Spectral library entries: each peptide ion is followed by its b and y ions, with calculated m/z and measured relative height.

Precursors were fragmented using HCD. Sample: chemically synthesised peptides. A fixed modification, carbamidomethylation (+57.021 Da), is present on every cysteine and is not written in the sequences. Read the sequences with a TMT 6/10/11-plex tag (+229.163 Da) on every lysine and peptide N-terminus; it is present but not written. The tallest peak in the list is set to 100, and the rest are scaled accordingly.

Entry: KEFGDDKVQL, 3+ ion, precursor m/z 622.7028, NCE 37
132.102 3 y1+
260.160 8 y2+
294.218 13 b1++
358.739 51 b2++
432.273 17 b3++
460.784 9 b4++
518.297 67 b5++
575.819 100 y8++
587.428 4 b1+
716.487 44 y4+
754.440 20 b7++
803.974 11 b8++
831.514 26 y5+
868.003 4 b9++
946.541 6 y6+
1003.562 16 y7+
1035.588 8 b5+
1150.615 19 b6+
1279.673 4 y9+

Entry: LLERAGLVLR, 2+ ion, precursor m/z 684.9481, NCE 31
175.119 100 y1+
288.203 7 y2+
343.254 18 b1+
387.271 4 y3+
392.761 9 y7++
456.338 9 b2+
513.825 5 y9++
541.350 11 b8++
557.377 6 y5+
585.381 25 b3+
597.892 20 b9++
628.414 18 y6+
741.482 8 b4+
784.515 24 y7+
812.519 14 b5+
913.558 4 y8+
1026.642 4 y9+
1081.693 6 b8+
1194.777 74 b9+

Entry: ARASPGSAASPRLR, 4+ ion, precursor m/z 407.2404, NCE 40
175.119 67 y1+
229.158 34 b2++
264.676 12 b3++
271.182 23 y4++
288.203 24 y2+
301.207 20 b1+
308.192 22 b4++
314.698 6 y5++
337.861 9 y10+++
350.217 15 y6++
356.719 2 b5++
385.230 33 b6++
385.735 32 y7++
428.746 100 b7++
429.251 73 y8++
442.585 1 y13+++
444.304 1 y3+
446.919 6 b12+++
457.308 1 b2+
457.762 73 y9++
464.264 74 b8++
484.614 5 b13+++
499.783 25 b9++
506.288 47 y10++
541.357 10 y4+
543.299 9 b10++
549.804 8 y11++
585.323 6 y12++
591.825 1 b11++
628.389 6 y5+
699.426 5 y6+
769.452 3 b6+
770.463 3 y7+
856.484 9 b7+
857.495 4 y8+
914.517 3 y9+
927.521 3 b8+

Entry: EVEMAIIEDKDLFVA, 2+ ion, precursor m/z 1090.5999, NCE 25
359.213 5 b1+
458.281 6 b2+
587.324 8 b3+
718.364 5 b4+
789.401 9 b5+
808.952 5 b10++
866.466 41 b11++
902.485 13 b6+
921.561 17 y6+
923.008 33 b12++
996.542 54 b13++
1015.570 10 b7+
1036.588 6 y7+
1046.076 100 b14++
1144.612 5 b8+
1165.630 9 y8+
1259.639 13 b9+
1278.714 10 y9+
1391.798 5 y10+
1462.835 2 y11+
1593.876 3 y12+
1616.897 2 b10+
1722.919 2 y13+

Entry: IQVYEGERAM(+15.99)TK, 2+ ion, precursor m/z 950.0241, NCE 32
343.254 100 b1+
376.276 51 y1+
471.313 60 b2+
477.323 16 y2+
519.284 21 y7++
570.381 52 b3+
602.830 7 b8++
624.359 20 y3+
695.396 7 y4+
711.866 7 b10++
733.445 22 b4+
762.390 11 b11++
778.901 13 y11++
851.497 17 y5+
862.487 58 b5+
1037.561 23 y7+
1048.551 25 b7+
1204.652 10 b8+
1329.667 19 y9+
1428.735 12 y10+
1556.794 20 y11+

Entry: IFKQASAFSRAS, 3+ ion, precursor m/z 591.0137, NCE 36
106.050 10 y1+
177.087 10 y2+
333.188 4 y3+
343.254 52 b1+
420.220 8 y4+
424.294 32 b3++
488.323 50 b4++
490.323 16 b2+
523.842 44 b5++
567.358 42 b6++
602.876 98 b7++
638.326 14 y6+
641.359 18 y10++
676.411 52 b8++
714.893 100 y11++
719.927 46 b9++
725.358 38 y7+
796.395 28 y8+
924.453 16 y9+

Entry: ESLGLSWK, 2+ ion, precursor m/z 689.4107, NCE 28
359.213 100 b1+
376.276 80 y1+
446.245 51 b2+
559.329 66 b3+
562.355 51 y2+
616.350 37 b4+
649.387 85 y3+
729.434 77 b5+
762.471 19 y4+
816.466 36 b6+
819.493 67 y5+
932.577 20 y6+
1002.546 10 b7+
1019.609 47 y7+